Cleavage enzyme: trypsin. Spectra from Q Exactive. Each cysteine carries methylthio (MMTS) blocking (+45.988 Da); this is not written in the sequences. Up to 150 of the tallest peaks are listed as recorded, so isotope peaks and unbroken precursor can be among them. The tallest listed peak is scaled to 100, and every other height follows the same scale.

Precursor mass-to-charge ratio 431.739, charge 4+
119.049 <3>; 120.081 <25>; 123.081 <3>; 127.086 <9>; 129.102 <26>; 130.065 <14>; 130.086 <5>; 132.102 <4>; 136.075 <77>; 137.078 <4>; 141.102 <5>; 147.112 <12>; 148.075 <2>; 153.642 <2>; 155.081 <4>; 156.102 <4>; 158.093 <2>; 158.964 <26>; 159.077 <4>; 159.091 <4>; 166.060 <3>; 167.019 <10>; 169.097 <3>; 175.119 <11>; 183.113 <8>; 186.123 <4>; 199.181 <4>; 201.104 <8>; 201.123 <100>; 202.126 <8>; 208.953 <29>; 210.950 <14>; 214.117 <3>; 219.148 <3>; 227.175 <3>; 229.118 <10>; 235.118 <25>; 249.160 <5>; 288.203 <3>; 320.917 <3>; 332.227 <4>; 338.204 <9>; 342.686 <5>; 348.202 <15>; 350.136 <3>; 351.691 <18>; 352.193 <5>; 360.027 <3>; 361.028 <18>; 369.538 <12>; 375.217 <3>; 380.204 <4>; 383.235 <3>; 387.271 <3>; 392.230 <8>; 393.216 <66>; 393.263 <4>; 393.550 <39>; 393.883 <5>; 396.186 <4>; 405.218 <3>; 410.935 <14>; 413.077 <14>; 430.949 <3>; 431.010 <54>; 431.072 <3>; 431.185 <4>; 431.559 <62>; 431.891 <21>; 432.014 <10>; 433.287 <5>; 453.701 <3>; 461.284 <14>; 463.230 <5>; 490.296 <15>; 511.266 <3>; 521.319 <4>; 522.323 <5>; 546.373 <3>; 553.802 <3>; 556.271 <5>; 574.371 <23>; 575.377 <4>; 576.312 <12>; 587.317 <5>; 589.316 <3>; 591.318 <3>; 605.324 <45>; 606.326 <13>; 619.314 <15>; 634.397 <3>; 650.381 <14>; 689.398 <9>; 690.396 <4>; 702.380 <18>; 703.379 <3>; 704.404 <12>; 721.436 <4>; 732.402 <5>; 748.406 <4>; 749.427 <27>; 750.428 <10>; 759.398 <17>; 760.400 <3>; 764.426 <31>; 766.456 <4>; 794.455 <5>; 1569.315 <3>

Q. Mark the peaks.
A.
129.10: y1-H2O+
130.09: y1-NH3+
136.08: immonium Y
137.08: immonium Y M+1
147.11: y1+
201.12: a2+
202.13: a2+ M+1
229.12: b2+
332.23: y3+
342.69: y7-H2O++
348.20: internal-LPH
351.69: y7++
352.19: y7++ M+1
380.20: y8++
461.28: internal-LPHL
463.23: b4+
490.30: y5+
556.27: internal-PN[+0.9840]GTGK
574.37: internal-PHLLL
575.38: internal-PHLLL M+1
576.31: b5+
587.32: y6-H2O+
605.32: y6+
606.33: y6+ M+1
689.40: b6+
690.40: b6+ M+1
702.38: y7+
703.38: y7+ M+1
748.41: y14++
759.40: y8+
760.40: y8+ M+1

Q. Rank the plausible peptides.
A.
1. DLPHLLLYGPN[+0.9840]GTGKK - 99%

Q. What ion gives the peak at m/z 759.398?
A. What appears at m/z 759.398 is y8+, namely the last 8 residues (GPNGTGKK), charge 1+.

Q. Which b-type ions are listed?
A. b2, b4, b5 and b6.